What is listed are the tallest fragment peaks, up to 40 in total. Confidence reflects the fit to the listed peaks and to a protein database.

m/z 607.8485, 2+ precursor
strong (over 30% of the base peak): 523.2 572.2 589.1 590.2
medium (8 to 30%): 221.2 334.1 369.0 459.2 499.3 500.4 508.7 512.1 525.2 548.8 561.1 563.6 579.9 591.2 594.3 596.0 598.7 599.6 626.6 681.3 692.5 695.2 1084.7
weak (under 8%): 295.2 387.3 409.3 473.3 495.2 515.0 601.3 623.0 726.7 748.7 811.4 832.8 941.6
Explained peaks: 387.3 -> y3, 692.5 -> y6, 523.2 -> b5, 594.3 -> b6, 681.3 -> b7, 941.6 -> b9, 811.4 -> b8-NH3, 495.2 -> a5, 598.7 -> parent-H2O++, 599.6 -> parent-NH3++
Assignment: (pyro)-QVVNVASFLVR (very high, 99%)
Elemental formula: C56H91N15O15
Monoisotopic mass: 1213.6819 Da
Error: +0.4 ppm
Share of listed intensity explained: 22%
Cleavages seen: 5 of 10
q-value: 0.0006
Precursor neutral mass: 1213.682 Da

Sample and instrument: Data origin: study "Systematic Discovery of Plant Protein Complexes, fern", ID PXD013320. The biological material was derived from Ceratopteris richardii. Sample conditions: run type: fraction series; material: frond extract; extract: native extract, size exclusion chromatography. The peptides come from proteins digested with trypsin. The spectra were recorded on Orbitrap Fusion. Expect fragment mass errors of up to 0.5 m/z.